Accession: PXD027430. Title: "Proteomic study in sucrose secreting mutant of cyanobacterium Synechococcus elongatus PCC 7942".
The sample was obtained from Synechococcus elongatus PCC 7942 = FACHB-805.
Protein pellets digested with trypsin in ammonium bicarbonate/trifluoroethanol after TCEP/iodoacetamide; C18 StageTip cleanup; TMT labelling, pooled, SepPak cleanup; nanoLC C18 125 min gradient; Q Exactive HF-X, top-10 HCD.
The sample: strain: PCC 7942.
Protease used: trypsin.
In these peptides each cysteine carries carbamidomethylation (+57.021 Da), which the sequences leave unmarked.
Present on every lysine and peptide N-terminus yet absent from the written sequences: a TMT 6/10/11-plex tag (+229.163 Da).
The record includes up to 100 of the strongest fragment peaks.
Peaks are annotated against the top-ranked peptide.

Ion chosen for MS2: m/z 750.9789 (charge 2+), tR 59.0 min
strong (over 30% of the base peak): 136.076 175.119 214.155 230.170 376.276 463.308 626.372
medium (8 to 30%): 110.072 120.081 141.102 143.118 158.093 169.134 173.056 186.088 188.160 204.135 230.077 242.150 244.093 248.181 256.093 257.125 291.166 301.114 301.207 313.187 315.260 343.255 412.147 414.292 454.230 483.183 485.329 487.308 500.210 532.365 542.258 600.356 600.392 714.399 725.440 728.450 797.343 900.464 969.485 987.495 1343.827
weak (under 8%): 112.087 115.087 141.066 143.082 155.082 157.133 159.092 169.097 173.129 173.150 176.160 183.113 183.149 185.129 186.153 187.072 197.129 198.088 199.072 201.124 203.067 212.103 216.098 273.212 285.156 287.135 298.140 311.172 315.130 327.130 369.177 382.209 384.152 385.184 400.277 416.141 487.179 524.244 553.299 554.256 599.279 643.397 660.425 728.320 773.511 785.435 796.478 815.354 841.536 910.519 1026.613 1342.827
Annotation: 376.276 (y1 +K), 532.365 (y3 +GV), 660.425 (y4 +Q), 773.511 (y5 +I), 343.255 (b1 +L), 400.277 (b2 +G), 487.308 (b3 +S), 600.392 (b4 +L), 728.450 (b5 +Q), 841.536 (b6 +I), 1026.613 (b8 +QG), 643.397 (y4-NH3), 315.260 (a1), 230.170 (intact tag)
Top candidate: LGSLQIQGVK
Estimated probability: 90%
Elemental formula: C62[13C]8H123N15[15N]2O18
Monoisotopic mass: 1499.9441 Da
Matched intensity: 19%
Species: Synechococcus elongatus
Neutral mass: 1499.943 Da